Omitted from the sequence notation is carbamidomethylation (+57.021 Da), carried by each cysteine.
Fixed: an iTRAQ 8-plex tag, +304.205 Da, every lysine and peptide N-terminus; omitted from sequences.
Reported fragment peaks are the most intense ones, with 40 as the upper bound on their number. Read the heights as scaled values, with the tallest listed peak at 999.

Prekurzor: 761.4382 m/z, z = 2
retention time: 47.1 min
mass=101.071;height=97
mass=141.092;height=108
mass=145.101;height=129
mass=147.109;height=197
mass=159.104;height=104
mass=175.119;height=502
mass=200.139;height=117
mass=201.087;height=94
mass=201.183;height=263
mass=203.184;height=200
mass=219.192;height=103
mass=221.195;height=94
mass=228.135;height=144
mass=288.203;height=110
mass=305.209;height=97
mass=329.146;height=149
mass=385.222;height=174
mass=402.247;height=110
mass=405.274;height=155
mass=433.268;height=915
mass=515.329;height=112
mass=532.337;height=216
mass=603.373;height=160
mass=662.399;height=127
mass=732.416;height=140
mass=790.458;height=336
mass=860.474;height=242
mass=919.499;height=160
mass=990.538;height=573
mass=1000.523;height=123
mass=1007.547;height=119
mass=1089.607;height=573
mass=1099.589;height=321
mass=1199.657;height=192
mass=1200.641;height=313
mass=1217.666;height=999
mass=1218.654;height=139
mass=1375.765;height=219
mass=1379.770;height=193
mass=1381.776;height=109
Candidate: QVAEQFLNIR
Reliability: 0.99
PTMs: only the fixed ones | Formula: C61[13C]7H112N19[15N]O19 | Monoisotopic mass: 1520.8618 Da | Precursor neutral mass: 1520.862 Da
Marked peaks: {"imm. Q": 101.071, "y_1": 175.119, "internal LN-CO": 200.139, "internal AE": 201.087, "internal LN": 228.135, "y_2": 288.203, "internal AEQ": 329.146, "y_3-NH3": 385.222, "y_3": 402.247, "a_1": 405.274, "b_1": 433.268, "y_4": 515.329, "b_2": 532.337, "b_3": 603.373, "y_5": 662.399, "b_4": 732.416, "y_6": 790.458, "b_5": 860.474, "y_7": 919.499, "y_8": 990.538, "b_6": 1007.547, "y_9": 1089.607}

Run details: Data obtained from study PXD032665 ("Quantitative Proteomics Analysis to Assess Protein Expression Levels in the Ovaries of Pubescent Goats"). The sample was obtained from Capra hircus. Recorded for this sample: strain: Anhui white goat; material: ovary; itraq mix: prepubertal and pubertal ovaries. Peptides were generated by digestion with trypsin. Data acquired on Q Exactive HF.